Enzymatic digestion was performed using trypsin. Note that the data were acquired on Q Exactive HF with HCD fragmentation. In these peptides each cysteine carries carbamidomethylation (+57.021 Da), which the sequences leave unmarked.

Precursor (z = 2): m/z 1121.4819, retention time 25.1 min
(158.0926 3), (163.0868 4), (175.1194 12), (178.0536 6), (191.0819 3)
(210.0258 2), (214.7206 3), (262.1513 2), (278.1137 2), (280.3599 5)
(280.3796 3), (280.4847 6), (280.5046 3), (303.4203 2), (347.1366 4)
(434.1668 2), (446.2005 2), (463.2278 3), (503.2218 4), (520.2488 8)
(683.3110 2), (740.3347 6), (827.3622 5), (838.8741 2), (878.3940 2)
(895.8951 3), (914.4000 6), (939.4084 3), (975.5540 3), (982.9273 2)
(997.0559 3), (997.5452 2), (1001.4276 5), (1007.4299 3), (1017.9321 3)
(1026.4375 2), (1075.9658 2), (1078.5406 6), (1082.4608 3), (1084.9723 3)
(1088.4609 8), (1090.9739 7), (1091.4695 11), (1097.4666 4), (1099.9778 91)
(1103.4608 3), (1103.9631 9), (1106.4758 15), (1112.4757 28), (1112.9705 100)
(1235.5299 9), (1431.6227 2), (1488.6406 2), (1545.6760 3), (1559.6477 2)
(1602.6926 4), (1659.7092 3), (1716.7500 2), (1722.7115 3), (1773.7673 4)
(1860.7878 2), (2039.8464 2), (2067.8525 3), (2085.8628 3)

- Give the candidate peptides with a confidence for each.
  [+43.0058]-FSSSGGGGGGGRFSSSSGYGGGSSR
Est. probability: 0.90

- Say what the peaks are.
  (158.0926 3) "y1-NH3", (163.0868 4) "a1", (175.1194 12) "y1", (178.0536 6) "unassigned", (191.0819 3) "b1"
(210.0258 2) "unassigned", (214.7206 3) "unassigned", (262.1513 2) "y2", (278.1137 2) "b2", (280.3599 5) "unassigned"
(280.3796 3) "unassigned", (280.4847 6) "unassigned", (280.5046 3) "unassigned", (303.4203 2) "unassigned", (347.1366 4) "b3-H2O"
(434.1668 2) "b4-H2O", (446.2005 2) "y5-NH3", (463.2278 3) "y5", (503.2218 4) "y6-NH3", (520.2488 8) "y6"
(683.3110 2) "y7", (740.3347 6) "y8", (827.3622 5) "y9", (838.8741 2) "y19^2+", (878.3940 2) "unassigned"
(895.8951 3) "y21^2+", (914.4000 6) "y10", (939.4084 3) "y22^2+", (975.5540 3) "unassigned", (982.9273 2) "y23^2+"
(997.0559 3) "unassigned", (997.5452 2) "unassigned", (1001.4276 5) "y11", (1007.4299 3) "b12", (1017.9321 3) "y24-NH3^2+"
(1026.4375 2) "y24^2+", (1075.9658 2) "unassigned", (1078.5406 6) "unassigned", (1082.4608 3) "unassigned", (1084.9723 3) "unassigned"
(1088.4609 8) "y12", (1090.9739 7) "unassigned", (1091.4695 11) "unassigned", (1097.4666 4) "unassigned", (1099.9778 91) "unassigned"
(1103.4608 3) "unassigned", (1103.9631 9) "unassigned", (1106.4758 15) "unassigned", (1112.4757 28) "precursor-H2O^2+", (1112.9705 100) "precursor-NH3^2+"
(1235.5299 9) "y13", (1431.6227 2) "y15-NH3", (1488.6406 2) "y16-NH3", (1545.6760 3) "y17-NH3", (1559.6477 2) "b18"
(1602.6926 4) "y18-NH3", (1659.7092 3) "y19-NH3", (1716.7500 2) "unassigned", (1722.7115 3) "b19", (1773.7673 4) "y21-NH3"
(1860.7878 2) "y22-NH3", (2039.8464 2) "a24", (2067.8525 3) "b24", (2085.8628 3) "unassigned"

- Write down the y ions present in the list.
  y1, y2, y5, y6, y7, y8, y9, y10, y11, y12, y13, y19, y21, y22, y23 and y24.

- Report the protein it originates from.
  Keratin, type I cytoskeletal 9 (KRT9, P35527, Homo sapiens), residues 35 to 59.

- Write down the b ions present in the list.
  b1, b2, b12, b18, b19 and b24.